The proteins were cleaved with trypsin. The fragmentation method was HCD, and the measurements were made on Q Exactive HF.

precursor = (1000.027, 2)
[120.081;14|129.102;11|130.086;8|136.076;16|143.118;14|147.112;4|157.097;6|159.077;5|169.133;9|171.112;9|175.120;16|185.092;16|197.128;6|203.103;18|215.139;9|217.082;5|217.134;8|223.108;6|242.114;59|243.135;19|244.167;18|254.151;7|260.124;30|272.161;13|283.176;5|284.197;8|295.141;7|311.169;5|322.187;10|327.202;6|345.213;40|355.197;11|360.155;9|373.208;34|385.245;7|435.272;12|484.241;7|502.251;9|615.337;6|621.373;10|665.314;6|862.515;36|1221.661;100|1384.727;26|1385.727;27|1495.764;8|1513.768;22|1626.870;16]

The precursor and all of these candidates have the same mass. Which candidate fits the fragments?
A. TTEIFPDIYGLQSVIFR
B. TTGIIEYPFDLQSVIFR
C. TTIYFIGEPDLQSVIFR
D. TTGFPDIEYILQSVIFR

B, sequence TTGIIEYPFDLQSVIFR. Ion matches (b and y): 6 for A, 12 for B, 6 for C and 7 for D.

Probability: 99%
Matched peaks:
1221.661 y10
242.114 b3-H2O
345.213 a4
862.515 y7
373.208 b4
260.124 b3
1385.727 y11 isotope
1384.727 y11
1513.768 y12
243.135 int(IE)
203.103 b2
185.092 b2-H2O
136.076 imm Y
175.120 y1
143.118 int(GI-CO)
120.081 imm F
272.161 int(TGI)
435.272 y3
355.197 b4-H2O
322.187 y2
621.373 y5
215.139 int(IE-CO)
360.155 int(PFD)
171.112 int(GI)
1495.764 y12-H2O
284.197 int(GII)
254.151 int(TGI-H2O)
385.245 int(TGII)
615.337 b6
159.077 int(TG)